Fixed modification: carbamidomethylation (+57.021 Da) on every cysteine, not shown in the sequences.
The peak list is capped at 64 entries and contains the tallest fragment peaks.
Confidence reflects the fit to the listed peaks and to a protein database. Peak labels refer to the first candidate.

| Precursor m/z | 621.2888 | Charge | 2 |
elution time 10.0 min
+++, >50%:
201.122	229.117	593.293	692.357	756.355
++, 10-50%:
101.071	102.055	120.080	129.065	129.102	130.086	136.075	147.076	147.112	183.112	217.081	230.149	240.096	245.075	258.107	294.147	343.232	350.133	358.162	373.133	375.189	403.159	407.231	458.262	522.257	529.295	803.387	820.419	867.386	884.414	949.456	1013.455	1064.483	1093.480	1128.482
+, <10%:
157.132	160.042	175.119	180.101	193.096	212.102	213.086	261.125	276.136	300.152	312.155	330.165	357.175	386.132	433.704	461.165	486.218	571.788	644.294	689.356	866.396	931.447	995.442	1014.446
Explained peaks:
  101.07 imm Q
  102.06 imm E
  129.10 y(1)-H2O
  130.09 y(1)-NH3
  136.08 imm Y
  147.11 y(1)
  201.12 a(2)
  217.08 int DE-CO
  229.12 b(2)
  230.15 y(2)-CH4SO
  240.10 int EQ-H2O
  245.08 int DE
  258.11 int EQ
  261.13 int LM(ox)
  276.14 y(2)-H2O
  294.15 y(2)
  300.15 int ADL
  330.17 a(3)
  343.23 y(3)-CH4SO
  350.13 int YAD
  358.16 b(3)
  373.13 int DEQ
  407.23 y(3)
  433.70 y(7)-H2O++
  458.26 y(4)-CH4SO
  486.22 b(4)
  522.26 y(4)
  529.30 y(5)-CH4SO
  593.29 y(5)
  692.36 y(6)-CH4SO
  756.36 y(6)
  820.42 y(7)-CH4SO
  866.40 y(7)-H2O
  867.39 y(7)-NH3
  884.41 y(7)
  949.46 y(8)-CH4SO
  995.44 y(8)-H2O
  1013.46 y(8)
  1064.48 y(9)-CH4SO
  1128.48 y(9)
ID: LDEQYADLM(ox)K
Reliability: 0.99
Modified residues: oxidation on M9
Elemental formula: C53H84N12O20S
Protein: Bifunctional protein argC, mitochondrial (argC, Q54M18)
Location: 290-299
Measured neutral mass: 1240.563 Da

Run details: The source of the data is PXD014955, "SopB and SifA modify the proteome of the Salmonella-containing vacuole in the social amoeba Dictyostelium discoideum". Species in the dataset: Dictyostelium discoideum and Salmonella enterica subsp. enterica serovar Typhimurium str. 14028S. The digesting enzyme was trypsin. The instrument was Q Exactive, and the fragmentation method was HCD.